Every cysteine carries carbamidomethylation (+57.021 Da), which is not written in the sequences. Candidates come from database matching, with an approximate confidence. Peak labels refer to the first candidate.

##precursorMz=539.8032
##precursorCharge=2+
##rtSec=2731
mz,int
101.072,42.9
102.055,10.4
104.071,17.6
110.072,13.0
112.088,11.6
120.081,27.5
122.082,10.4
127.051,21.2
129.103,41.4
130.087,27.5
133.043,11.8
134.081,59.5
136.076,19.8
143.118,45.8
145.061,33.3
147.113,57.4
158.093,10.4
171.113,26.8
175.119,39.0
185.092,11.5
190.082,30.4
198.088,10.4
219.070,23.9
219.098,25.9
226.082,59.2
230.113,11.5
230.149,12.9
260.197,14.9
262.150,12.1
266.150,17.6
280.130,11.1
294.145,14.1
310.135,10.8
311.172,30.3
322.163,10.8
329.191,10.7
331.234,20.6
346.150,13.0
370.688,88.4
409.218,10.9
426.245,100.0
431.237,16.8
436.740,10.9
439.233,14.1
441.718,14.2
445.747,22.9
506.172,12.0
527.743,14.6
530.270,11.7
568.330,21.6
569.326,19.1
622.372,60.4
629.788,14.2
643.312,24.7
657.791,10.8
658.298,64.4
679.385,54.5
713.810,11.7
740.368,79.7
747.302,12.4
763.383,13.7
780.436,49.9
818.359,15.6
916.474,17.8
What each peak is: 175.12 [y1], 329.19 [y3], 426.25 [y4], 622.37 [y6], 679.39 [y7], 780.44 [y8], 171.11 [b2], 158.09 [y1-NH3], 409.22 [y4-NH3], 445.75 [y9-H2O++], 439.23 [b5-H2O], 143.12 [a2], 101.07 [Imm-Q], 112.09 [Imm-R-NH3]
Ranking: {"GLQTGPVPPGR": "near certain"}
Modifications: none | Mass error: -1.2 ppm | Matched intensity: 30% | Cleavages seen: 7 of 10 | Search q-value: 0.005 | Protein's organism: Homo sapiens

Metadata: The analysed material came from Homo sapiens. The study maps RNA-binding proteins (the RBPome) of primary T helper cells by UV crosslinking followed by oligo-dT RNA interactome capture and orthogonal organic phase separation. This human RNA interactome capture subset compares UV-crosslinked with non-crosslinked CD4+ T cell blasts cultured under TH0 conditions from separate donors, plus one induced regulatory T cell sample. Digestion protease: trypsin. Mass spectrometer: Q Exactive HF. Fragmentation method: HCD.